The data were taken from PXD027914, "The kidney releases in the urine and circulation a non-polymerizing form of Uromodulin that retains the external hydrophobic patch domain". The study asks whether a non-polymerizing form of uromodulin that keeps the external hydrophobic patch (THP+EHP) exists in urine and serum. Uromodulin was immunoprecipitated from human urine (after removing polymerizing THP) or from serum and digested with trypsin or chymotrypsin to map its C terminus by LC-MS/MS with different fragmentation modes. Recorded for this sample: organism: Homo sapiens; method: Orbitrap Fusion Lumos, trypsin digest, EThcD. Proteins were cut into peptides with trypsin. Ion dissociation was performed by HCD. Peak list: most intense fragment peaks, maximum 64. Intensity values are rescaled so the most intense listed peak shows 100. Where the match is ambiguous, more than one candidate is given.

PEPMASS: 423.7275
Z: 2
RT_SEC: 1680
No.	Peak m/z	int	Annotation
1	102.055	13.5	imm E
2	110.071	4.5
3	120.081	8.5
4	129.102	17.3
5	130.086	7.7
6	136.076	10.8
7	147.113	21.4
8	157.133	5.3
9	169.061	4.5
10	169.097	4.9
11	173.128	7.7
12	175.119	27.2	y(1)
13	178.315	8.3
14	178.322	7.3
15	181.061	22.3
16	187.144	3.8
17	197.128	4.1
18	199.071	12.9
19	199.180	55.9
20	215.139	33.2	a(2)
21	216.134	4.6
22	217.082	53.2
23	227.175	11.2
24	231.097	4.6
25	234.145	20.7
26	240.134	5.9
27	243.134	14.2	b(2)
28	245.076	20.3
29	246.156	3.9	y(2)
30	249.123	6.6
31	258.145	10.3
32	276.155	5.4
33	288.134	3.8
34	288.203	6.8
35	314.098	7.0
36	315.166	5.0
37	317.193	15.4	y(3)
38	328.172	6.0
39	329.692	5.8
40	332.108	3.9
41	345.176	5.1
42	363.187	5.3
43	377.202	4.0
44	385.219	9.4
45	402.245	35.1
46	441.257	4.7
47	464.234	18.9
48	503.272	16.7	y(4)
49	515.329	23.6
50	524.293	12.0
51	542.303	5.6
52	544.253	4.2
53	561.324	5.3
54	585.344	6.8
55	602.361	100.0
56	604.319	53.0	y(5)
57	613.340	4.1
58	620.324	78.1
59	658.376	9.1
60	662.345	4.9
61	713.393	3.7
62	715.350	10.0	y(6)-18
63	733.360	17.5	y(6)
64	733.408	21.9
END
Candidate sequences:
* LETWAAR 99%
Explained intensity: 21%; Cleavages seen: 6 of 6; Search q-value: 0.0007; Observed mass: 845.440 Da; Order not fixed by the main ion series: none
Further peaks fit a co-eluting peptide: RGGGLTAPALTEK [z=3] - y(1) 147.113, y(2) 276.155, b(4) 328.172, y(3) 377.202, b(5) 441.257, b(6) 542.303, y(5) 561.324, b(7) 613.340, y(6) 658.376